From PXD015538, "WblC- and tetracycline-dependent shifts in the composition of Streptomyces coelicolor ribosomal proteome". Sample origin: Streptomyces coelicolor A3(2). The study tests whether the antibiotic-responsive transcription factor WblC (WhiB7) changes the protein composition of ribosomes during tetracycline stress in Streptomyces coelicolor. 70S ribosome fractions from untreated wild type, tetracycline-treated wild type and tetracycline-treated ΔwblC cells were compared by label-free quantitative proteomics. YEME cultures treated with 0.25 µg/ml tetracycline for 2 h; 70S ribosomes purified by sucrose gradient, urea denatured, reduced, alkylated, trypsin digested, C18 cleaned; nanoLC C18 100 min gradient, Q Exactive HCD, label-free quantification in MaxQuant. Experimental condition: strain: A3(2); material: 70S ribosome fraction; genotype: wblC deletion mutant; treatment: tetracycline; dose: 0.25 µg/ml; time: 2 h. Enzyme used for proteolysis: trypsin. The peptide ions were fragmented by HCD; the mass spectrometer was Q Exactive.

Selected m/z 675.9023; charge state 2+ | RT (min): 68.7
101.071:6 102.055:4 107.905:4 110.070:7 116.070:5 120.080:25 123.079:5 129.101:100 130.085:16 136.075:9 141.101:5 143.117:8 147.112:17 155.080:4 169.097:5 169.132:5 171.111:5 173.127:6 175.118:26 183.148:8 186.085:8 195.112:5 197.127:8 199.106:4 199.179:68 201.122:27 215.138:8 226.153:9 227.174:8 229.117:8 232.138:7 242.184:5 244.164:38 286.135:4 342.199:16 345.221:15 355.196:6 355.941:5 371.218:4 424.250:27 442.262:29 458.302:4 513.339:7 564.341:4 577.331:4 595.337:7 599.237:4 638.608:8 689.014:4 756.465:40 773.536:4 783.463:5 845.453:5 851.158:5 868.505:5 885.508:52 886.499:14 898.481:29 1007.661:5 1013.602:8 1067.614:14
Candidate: (-17.03)-QLIKEGQLIAVR
Probability: 0.99
Could also be: none
Formula: C61H107N17O17; Mass error: -9.6 ppm; Intensity explained: 21%; Bond coverage: 6 of 11; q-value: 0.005; Protein: Transcriptional regulatory protein (SCO2105, Q8CK07)
Peak identities:
101.071 6 immonium Q
102.055 4 immonium E
107.905 4 unknown
110.070 7 unknown
116.070 5 unknown
120.080 25 unknown
123.079 5 unknown
129.101 100 unknown
130.085 16 unknown
136.075 9 unknown
141.101 5 unknown
143.117 8 unknown
147.112 17 unknown
155.080 4 unknown
169.097 5 unknown
169.132 5 unknown
171.111 5 unknown
173.127 6 unknown
175.118 26 y_1
183.148 8 unknown
186.085 8 unknown
195.112 5 unknown
197.127 8 a_2
199.106 4 unknown
199.179 68 unknown
201.122 27 unknown
215.138 8 unknown
226.153 9 unknown
227.174 8 unknown
229.117 8 unknown
232.138 7 unknown
242.184 5 unknown
244.164 38 unknown
286.135 4 unknown
342.199 16 unknown
345.221 15 y_3
355.196 6 unknown
355.941 5 unknown
371.218 4 unknown
424.250 27 unknown
442.262 29 unknown
458.302 4 y_4
513.339 7 unknown
564.341 4 unknown
577.331 4 b_5-H2O
595.337 7 b_5
599.237 4 unknown
638.608 8 unknown
689.014 4 unknown
756.465 40 y_7
773.536 4 unknown
783.463 5 unknown
845.453 5 unknown
851.158 5 unknown
868.505 5 unknown
885.508 52 y_8
886.499 14 unknown
898.481 29 unknown
1007.661 5 unknown
1013.602 8 y_9
1067.614 14 unknown